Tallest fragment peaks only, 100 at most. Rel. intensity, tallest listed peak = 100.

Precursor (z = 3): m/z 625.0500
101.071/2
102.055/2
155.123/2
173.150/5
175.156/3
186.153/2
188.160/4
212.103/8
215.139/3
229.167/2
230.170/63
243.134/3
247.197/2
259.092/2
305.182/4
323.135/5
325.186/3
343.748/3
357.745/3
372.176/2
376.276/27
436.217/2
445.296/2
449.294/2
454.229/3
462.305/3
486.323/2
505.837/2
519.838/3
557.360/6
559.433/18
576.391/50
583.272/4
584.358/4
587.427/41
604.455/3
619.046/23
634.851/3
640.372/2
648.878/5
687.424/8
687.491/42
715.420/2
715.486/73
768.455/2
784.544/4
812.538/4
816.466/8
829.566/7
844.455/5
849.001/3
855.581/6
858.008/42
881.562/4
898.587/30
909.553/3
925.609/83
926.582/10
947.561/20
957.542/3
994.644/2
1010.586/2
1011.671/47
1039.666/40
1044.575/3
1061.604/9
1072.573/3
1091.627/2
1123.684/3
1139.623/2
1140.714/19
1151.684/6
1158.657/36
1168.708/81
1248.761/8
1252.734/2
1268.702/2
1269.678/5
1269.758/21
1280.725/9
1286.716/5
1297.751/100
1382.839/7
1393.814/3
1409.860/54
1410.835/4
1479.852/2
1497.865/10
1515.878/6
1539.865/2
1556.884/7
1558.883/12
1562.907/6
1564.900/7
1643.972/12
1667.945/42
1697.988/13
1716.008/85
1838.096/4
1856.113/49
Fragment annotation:
376.276 y1 +K(+229.16)
576.391 y3 +IS
947.561 y6 +LEE
1061.604 y7 +N
1158.657 y8 +P
1286.716 y9 +Q
587.427 b1 +(+229.16)-K(+229.16)
715.486 b2 +Q
812.538 b3 +P
926.582 b4 +N
1039.666 b5 +L
1168.708 b6 +E
1297.751 b7 +E
1410.835 b8 +I
1497.865 b9 +S
445.296 y2-18
687.424 y4-18
816.466 y5-18
1044.575 y7-17
1268.702 y9-18
1269.678 y9-17
634.851 y9-18^2+
909.553 b4-17
1151.684 b6-17
1280.725 b7-17
640.372 b7-18^2+
1393.814 b8-17
1479.852 b9-18
559.433 a1
687.491 a2
784.544 a3
898.587 a4
1011.671 a5
1140.714 a6
1269.758 a7
1382.839 a8
619.046 p-18^3+
212.103 int PN
215.139 int LE-28
243.134 int LE
259.092 int EE
325.186 int PNL
372.176 int LEE
454.229 int PNLE
583.272 int PNLEE
101.071 Q immonium
102.055 E immonium
230.170 cleaved tag
Candidate peptides:
1) (+229.16)-K(+229.16)QPNLEEISK(+229.16) (prob. 0.99)
Modified residues: a TMT 6/10/11-plex tag on the N-terminus, a TMT 6/10/11-plex tag on K1 and a TMT 6/10/11-plex tag on K10
Mass error: -0.4 ppm
Bonds covered: 9 of 9
Residues whose order the peaks leave open: none

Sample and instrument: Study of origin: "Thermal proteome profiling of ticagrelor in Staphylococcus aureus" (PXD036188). The sample was sourced from Staphylococcus aureus. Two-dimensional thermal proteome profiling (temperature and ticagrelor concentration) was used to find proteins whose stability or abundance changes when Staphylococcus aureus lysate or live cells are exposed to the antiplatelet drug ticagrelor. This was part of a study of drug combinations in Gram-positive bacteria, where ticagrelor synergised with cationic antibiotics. Recorded for this sample: tmt mix: ticagrelor doses and temperatures (2D thermal proteome profiling). Digestion protease: trypsin. Spectra were acquired on Q Exactive.